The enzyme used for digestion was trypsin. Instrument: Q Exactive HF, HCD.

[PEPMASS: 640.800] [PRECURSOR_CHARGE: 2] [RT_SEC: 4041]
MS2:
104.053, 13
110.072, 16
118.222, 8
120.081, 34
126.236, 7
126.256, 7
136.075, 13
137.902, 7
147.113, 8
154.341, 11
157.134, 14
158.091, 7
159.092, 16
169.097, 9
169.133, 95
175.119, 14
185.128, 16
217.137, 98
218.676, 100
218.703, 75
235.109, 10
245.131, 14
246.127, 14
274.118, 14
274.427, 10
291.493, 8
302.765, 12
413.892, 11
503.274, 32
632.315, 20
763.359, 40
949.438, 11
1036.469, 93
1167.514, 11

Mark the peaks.
ion	m/z
y1	175.119
y4	503.274
y5	632.315
y6	763.359
y7	949.438
y8	1036.469
y9	1167.514
b2	245.131
y1-NH3	158.091
a2	217.137
internal-SW-CO	246.127
internal-SW	274.118
imm M	104.053
imm W	159.092

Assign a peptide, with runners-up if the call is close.
IMSWMQ(deam)AWAR
How sure: 99%

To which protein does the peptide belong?
Myosin heavy chain, muscle (Mhc, P05661), residues 783 to 792; it is shared, with other genes numbering 2.

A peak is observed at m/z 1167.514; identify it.
The ion y9 accounts for m/z 1167.514: the last 9 residues (MSWMQAWAR), charge 1+.

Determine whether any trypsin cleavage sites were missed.
Missed sites: 0.

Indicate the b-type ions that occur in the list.
b2.